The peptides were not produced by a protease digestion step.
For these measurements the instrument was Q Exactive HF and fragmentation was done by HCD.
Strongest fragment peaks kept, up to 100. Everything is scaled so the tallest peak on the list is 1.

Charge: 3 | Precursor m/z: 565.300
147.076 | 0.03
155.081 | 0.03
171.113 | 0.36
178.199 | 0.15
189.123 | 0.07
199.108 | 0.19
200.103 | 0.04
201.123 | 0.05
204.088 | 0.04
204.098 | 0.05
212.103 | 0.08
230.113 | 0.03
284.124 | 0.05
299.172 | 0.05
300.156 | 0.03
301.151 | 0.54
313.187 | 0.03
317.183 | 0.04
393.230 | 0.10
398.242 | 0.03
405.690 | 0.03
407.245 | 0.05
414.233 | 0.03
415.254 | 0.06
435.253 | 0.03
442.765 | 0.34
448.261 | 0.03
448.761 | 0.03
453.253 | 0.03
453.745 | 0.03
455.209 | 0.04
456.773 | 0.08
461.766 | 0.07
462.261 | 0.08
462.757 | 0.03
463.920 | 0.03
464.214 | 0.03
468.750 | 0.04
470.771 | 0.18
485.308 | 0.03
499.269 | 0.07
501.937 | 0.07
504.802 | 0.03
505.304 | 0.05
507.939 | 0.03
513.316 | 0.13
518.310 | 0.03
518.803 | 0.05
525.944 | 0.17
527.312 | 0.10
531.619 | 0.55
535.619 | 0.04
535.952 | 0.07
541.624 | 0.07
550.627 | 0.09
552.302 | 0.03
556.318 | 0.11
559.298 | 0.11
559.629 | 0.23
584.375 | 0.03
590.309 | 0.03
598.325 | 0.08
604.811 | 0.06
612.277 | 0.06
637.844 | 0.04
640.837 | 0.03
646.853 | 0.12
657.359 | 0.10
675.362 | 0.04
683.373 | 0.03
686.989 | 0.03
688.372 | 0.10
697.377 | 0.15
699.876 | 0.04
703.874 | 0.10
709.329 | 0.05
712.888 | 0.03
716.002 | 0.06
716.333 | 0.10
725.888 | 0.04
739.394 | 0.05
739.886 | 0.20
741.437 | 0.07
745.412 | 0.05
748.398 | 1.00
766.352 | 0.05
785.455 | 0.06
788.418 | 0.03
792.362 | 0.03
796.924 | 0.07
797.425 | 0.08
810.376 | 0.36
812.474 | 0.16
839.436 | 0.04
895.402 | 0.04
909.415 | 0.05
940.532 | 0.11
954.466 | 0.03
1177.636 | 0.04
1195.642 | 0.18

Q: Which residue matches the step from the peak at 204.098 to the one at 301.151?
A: The difference is 97.053, which corresponds to proline (P), residue mass 97.053.

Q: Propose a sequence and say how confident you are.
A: TPPNREDVKDKIPNA (confidence 99%)

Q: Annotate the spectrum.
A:
- 748.398: y13^2
- 531.619: y14^3
- 301.151: y3
- 171.113: a2
- 810.376: b7
- 442.765: y8^2
- 559.629: precursor-NH3^3
- 739.886: y13-NH3^2
- 199.108: b2
- 697.377: b12^2
- 559.298: precursor-H2O^3
- 657.359: y6
- 688.372: b12-H2O^2
- 393.230: y7^2
- 212.103: int(PN)
- 797.425: y14^2 iso1
- 499.269: y13^3
- 796.924: y14^2
- 612.277: int(PNRED)
- 785.455: y7
- 284.124: y3-NH3
- 204.098: y2
- 739.394: y13-H2O^2
- 709.329: int(PPNRED)
- 699.876: y12^2
- 792.362: b7-H2O
- 788.418: y14-NH3^2
- 640.837: b11^2
- 414.233: y4
- 485.308: int(KDKI)
- 405.690: b7^2